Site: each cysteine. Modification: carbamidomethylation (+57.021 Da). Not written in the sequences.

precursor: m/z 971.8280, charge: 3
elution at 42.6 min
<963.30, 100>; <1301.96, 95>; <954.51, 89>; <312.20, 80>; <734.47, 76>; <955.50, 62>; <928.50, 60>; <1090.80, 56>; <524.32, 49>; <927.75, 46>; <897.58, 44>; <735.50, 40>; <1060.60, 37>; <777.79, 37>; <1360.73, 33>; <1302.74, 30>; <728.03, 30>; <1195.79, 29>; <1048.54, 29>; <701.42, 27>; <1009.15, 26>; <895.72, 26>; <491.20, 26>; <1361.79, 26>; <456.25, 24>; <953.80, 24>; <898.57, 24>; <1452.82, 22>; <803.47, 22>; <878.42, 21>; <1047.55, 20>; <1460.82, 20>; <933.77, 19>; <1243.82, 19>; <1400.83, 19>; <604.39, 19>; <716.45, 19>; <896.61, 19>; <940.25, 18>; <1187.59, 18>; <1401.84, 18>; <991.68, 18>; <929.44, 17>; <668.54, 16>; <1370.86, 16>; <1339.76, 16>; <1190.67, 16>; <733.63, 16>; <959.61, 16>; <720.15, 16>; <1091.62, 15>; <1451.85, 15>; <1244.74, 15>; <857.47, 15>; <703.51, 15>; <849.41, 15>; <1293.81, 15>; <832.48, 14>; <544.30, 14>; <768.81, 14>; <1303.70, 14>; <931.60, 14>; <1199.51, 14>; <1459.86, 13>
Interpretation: DRFVTALKEEHQVGSGVYYPIPN(+0.98)HR
How sure: 98%
PTMs: deamidation on N23; Molecular formula: C131H197N37O39; Calculated monoisotopic mass: 2912.4569 Da; Cleavages seen: 12 of 24; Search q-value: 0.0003; Stretches of unproven order: R2-L7, E9-Q12, V17-Y18, P20-I21, P22-N23, H24-R25
Peak assignments:
b23++: 1301.96
y2: 312.20
y6: 734.47
b19++: 1090.80
y4: 524.32
y16++ or b17++: 927.75
y7: 897.58
y6 isotope: 735.50
y8 or b9: 1060.60
b13++: 777.79
y12: 1360.73
b12++: 728.03
b21++: 1195.79
b18++: 1009.15
y12 isotope: 1361.79
y7 isotope: 898.57
b7: 803.47
b16++: 878.42
y24+++: 933.77
y6-H2O: 716.45
b15++: 849.41
y11: 1303.70
b8: 931.60
y13: 1459.86

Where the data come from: The biological source of the sample is Cutibacterium granulosum DSM 20700. Cleavage enzyme: trypsin. The mass spectrometer used was Orbitrap Fusion Lumos, with CID as the fragmentation method. Expect fragment mass errors of up to 0.5 m/z.